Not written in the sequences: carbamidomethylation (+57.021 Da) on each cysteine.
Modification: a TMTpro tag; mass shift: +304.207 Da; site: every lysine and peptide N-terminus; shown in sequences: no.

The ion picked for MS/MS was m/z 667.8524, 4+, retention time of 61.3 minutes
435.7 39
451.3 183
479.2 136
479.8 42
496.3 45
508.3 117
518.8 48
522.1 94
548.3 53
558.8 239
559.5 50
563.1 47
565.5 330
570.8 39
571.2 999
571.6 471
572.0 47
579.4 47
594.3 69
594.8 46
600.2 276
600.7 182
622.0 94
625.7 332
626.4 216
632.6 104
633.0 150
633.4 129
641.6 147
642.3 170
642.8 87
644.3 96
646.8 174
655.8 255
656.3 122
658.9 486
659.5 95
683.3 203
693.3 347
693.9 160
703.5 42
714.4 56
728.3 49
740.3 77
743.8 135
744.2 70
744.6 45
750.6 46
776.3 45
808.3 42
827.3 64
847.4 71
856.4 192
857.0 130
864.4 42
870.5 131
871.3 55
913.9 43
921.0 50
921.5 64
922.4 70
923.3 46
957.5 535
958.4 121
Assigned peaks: b6 = 957.5, y14+++ = 571.6, y11++ = 693.3, y8++ = 558.8, y14++ = 856.4, y1 = 451.3, y12++ = 743.8, b5 = 870.5, b6 isotope = 958.4, y7++ = 508.3, b5 isotope = 871.3, y3 = 579.4
Top candidate: YASPFSPQTGPDTPTHTGAK (0.99)
Mods: only the fixed ones; Monoisotopic mass: 2667.3790 Da; Precursor mass error: +0.6 ppm; Bonds covered: 8 of 19; From protein: Alpha-1,2-mannosidase (KY5_6162c, A0A291QH95); Protein positions: 699-718; Neutral mass: 2667.380 Da; Residues the ladder does not order: Y1-F5, P7-Q8, G10-D12, P14-T17, G18-A19

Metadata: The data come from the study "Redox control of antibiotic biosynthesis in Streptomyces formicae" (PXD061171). The sample comes from Streptomyces formicae. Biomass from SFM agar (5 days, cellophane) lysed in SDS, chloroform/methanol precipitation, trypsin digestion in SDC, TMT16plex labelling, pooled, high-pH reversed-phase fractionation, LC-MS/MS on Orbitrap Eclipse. Sample details: material: whole-cell biomass; medium: SFM agar; time: 5 days growth. The proteins were cleaved with trypsin. The instrument was Orbitrap Eclipse, and the fragmentation method was CID. Low-resolution MS/MS; allow 0.5 m/z on fragment masses.